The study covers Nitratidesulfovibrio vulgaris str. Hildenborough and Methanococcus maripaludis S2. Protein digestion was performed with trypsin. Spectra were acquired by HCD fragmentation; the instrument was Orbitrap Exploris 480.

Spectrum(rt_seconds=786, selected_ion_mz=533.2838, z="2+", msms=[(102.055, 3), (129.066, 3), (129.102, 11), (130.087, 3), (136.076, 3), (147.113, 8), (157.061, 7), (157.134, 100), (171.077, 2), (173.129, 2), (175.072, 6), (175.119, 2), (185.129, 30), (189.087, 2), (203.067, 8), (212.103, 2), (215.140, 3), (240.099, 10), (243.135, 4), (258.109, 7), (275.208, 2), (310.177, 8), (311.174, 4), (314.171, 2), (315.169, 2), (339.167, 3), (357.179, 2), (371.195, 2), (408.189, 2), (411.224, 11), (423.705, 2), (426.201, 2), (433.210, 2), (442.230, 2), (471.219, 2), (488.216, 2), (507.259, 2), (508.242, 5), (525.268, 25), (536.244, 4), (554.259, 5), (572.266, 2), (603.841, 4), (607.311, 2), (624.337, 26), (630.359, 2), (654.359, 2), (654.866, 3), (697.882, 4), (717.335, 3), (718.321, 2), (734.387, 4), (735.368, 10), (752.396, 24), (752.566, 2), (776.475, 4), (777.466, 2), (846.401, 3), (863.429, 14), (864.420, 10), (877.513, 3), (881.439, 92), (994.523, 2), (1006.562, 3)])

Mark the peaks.
y1 +K (147.113); y2 +Y (310.177); y3 +T (411.224); y4 +N (525.268); y5 +V (624.337); y6 +Q (752.396); y7 +E (881.439); y8 +I (994.523); b2 +AI (185.129); b3 +E (314.171); b4 +Q (442.230); y1-18 (129.102); y1-17 (130.087); y4-18 (507.259); y4-17 (508.242); y5-17 (607.311); y6-18 (734.387); y6-17 (735.368); y7-18 (863.429); y7-17 (864.420); a2 (157.134); int IE-28 (215.140); int EQ-18 (240.099); int IE (243.135); int EQ (258.109); int VNT (315.169); int EQV-18 (339.167); int EQV (357.179); int IEQ (371.195); int EQVN (471.219); imm E (102.055); imm Y (136.076)

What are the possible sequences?
AIEQVNTYK (0.99)

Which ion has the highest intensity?
You are looking at a2 at m/z 157.134, which corresponds to the first 2 residues (AI), charge 1+, minus CO.

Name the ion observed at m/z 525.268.
The ion observed at m/z 525.268 is y4. It represents the last 4 residues (NTYK), charge 1+.

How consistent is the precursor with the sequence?
The deviation from the calculated m/z of 533.2824 is +2.6 ppm.

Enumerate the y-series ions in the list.
y1, y2, y3, y4, y5, y6, y7 and y8.